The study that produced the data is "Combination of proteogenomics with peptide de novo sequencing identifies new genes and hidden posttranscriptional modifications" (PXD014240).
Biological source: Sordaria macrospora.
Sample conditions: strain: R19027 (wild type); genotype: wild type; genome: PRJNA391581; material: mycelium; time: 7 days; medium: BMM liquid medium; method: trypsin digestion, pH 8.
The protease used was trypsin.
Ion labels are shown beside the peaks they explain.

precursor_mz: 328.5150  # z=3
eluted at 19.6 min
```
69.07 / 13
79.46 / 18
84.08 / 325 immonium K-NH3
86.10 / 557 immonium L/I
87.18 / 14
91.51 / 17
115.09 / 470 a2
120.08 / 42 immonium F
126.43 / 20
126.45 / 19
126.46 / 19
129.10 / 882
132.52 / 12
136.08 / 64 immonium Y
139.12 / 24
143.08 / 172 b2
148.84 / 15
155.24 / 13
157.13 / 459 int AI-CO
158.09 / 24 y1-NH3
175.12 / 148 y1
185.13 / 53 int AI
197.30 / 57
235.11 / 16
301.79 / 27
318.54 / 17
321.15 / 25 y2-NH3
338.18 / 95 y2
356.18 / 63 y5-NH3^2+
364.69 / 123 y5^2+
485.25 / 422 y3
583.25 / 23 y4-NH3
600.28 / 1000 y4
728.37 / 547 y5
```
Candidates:
1) AAIKDFYR 99%
Elemental formula: C46H70N12O12
Calculated monoisotopic mass: 982.5236 Da
Mass error: -0.5 ppm
Intensity explained: 80%
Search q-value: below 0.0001
Protein: alpha-glucosidase (SMACR_08406, A0A8S8ZKS2)
Species: Sordaria macrospora
Residues the ladder does not order: none